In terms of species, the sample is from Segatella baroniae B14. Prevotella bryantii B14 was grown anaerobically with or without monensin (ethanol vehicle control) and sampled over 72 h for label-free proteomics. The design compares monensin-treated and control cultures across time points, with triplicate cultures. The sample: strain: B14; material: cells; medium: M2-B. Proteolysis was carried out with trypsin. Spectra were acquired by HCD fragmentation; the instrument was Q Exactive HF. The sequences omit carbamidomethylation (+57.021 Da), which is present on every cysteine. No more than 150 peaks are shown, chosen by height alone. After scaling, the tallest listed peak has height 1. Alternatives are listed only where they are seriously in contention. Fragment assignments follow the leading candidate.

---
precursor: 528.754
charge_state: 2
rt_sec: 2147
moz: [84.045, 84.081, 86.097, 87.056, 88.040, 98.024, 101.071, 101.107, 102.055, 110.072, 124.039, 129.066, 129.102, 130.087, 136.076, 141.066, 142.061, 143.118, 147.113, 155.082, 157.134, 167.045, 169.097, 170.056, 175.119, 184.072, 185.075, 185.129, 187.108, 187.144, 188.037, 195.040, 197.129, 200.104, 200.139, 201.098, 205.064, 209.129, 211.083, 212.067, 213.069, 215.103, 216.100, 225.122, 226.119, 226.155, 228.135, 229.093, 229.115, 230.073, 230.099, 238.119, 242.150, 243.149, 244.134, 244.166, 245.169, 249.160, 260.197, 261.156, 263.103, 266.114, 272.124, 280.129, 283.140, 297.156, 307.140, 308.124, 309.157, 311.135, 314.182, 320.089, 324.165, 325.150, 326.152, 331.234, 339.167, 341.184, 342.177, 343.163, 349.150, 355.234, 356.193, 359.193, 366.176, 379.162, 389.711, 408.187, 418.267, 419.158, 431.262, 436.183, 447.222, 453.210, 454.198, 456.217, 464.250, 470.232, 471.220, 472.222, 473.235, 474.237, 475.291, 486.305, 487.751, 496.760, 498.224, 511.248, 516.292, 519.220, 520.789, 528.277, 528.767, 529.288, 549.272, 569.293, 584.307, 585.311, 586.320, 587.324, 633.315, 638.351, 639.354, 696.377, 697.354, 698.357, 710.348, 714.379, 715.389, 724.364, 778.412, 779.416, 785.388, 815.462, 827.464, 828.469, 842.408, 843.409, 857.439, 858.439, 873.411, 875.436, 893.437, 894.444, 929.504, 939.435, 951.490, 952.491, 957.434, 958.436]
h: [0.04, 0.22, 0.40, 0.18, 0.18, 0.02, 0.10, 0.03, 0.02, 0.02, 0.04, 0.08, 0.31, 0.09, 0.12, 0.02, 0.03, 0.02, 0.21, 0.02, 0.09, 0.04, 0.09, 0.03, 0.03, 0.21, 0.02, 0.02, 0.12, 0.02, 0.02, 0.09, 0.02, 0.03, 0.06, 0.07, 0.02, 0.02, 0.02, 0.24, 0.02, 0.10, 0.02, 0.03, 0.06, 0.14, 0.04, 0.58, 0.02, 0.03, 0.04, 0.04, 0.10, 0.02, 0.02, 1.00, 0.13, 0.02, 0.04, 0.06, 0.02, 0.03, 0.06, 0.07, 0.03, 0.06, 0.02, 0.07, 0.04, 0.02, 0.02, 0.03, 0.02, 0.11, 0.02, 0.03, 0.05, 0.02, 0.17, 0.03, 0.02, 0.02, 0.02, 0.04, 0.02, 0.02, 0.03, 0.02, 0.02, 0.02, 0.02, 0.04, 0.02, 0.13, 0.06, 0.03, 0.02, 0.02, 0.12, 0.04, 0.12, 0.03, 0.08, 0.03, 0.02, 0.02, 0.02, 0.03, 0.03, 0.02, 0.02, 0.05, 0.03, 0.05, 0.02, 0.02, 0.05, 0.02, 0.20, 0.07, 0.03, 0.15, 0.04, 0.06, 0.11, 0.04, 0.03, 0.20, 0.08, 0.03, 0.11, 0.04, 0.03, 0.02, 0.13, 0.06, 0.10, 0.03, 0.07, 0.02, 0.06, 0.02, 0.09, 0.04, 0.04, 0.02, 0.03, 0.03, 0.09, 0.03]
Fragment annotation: y1 = 147.113, y2 = 260.197, y3 = 331.234, y4 = 418.267, y5 = 475.291, y6 = 638.351, y7 = 785.388, y8 = 842.408, y9 = 957.434, b2 = 215.103, b3 = 272.124, b4 = 419.158, y1-H2O = 129.102, y1-NH3 = 130.087, y8-CH4SO = 778.412, y9-CH4SO = 893.437, a2 = 187.108, parent-CH4SO++ = 496.760, immonium K-NH3 = 84.081, immonium L/I = 86.097, immonium D = 88.040, immonium K = 101.107, immonium Y = 136.076, y6 isotope = 639.354, y8-CH4SO isotope = 779.416, y8 isotope = 843.409, y9-CH4SO isotope = 894.444, y9 isotope = 958.436
Putative IDs:
#1 VDGM(ox)YGSAIK (confident, 99%)
Monoisotopic mass: 1055.4957 Da
Bond coverage: 9 of 9
Source protein: Peptidase family M49 (PBR_0117, D8DXT4)
Protein positions: 222-231
Likely also present: NNIQLNDPK, 2+, precursor 528.28. Ions: b2 = 229.093, y2 = 244.166, b3 = 342.177, y3 = 359.193, b4 = 470.232, y4 = 473.235, y5 = 586.320, y6 = 714.379, y7 = 827.464